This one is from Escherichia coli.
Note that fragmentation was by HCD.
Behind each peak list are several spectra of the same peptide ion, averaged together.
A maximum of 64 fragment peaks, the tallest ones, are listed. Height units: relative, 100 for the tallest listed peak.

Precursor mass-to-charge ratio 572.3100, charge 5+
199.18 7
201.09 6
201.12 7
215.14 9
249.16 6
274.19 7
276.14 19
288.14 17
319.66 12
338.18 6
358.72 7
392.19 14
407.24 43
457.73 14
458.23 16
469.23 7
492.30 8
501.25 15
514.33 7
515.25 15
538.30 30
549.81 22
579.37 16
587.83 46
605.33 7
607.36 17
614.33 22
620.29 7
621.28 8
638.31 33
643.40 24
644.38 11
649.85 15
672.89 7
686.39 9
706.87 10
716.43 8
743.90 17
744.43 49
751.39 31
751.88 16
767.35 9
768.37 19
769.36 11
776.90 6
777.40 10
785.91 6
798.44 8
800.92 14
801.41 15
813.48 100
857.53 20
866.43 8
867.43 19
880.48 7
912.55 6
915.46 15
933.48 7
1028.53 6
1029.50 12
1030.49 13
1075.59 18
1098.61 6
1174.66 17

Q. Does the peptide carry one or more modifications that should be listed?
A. No modifications to list.

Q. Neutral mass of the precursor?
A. With 1.00728 as the proton mass, (m/z − 1.00728) × 5 = 2856.514 Da.

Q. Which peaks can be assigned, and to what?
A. 579.37 [y4] | 716.43 [y5] | 358.72 [y5 2+] | 813.48 [y6] | 407.24 [y6 2+] | 912.55 [y7] | 492.30 [y8 2+] | 1098.61 [y9] | 549.81 [y9 2+] | 614.33 [y10 2+] | 649.85 [y11 2+] | 706.87 [y12 2+] | 785.91 [y14 2+] | 607.36 [b5] | 1075.59 [b9] | 538.30 [b9 2+] | 1174.66 [b10] | 587.83 [b10 2+] | 644.38 [b11 2+] | 672.89 [b12 2+] | 605.33 [y10-H2O 2+] | 776.90 [y14-H2O 2+] | 777.40 [y14-NH3 2+] | 201.09 [int AE] | 469.23 [int PELE]

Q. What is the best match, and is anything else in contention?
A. LKDLHPELEVIGTNAEDAVPHYLRK
Probability: 99%
Close rivals: -